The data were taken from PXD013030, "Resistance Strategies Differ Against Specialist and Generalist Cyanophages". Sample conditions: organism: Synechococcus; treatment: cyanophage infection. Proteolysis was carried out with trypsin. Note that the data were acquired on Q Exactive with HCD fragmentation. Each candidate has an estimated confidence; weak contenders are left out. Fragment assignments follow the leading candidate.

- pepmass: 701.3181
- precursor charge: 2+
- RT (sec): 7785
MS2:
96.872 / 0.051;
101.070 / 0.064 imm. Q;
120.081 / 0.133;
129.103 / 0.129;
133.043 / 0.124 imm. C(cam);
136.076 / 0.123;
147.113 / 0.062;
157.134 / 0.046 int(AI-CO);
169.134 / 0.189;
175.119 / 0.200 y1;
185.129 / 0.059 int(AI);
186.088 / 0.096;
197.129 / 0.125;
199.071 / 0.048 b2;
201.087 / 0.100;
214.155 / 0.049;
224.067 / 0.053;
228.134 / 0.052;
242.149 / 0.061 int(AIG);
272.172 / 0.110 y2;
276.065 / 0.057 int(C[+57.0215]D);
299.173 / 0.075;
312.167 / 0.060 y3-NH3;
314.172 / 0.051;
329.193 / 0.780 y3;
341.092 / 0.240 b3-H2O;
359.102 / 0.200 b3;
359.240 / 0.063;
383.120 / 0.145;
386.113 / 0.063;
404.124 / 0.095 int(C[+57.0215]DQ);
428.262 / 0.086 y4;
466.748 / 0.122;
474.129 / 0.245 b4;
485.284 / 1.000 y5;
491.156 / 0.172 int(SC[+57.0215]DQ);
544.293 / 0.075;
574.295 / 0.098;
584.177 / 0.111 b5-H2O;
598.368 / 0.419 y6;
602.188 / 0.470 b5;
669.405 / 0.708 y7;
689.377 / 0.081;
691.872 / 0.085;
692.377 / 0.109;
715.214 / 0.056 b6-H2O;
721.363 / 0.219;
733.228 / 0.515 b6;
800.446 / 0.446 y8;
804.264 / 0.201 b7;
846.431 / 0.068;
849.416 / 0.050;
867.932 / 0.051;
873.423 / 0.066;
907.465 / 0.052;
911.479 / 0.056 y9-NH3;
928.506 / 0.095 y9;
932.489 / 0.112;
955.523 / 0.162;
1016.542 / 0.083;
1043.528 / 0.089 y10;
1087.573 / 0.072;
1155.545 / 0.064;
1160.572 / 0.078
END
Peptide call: [-17.0265]-QSC[+57.0215]DQMAIGVGPR, 0.99
Modified residues: cyclisation to pyroglutamate on the N-terminus and carbamidomethylation on C3
Explained intensity: 68%
Precursor neutral mass: 1400.622 Da
Stretches of unproven order: Q1-S2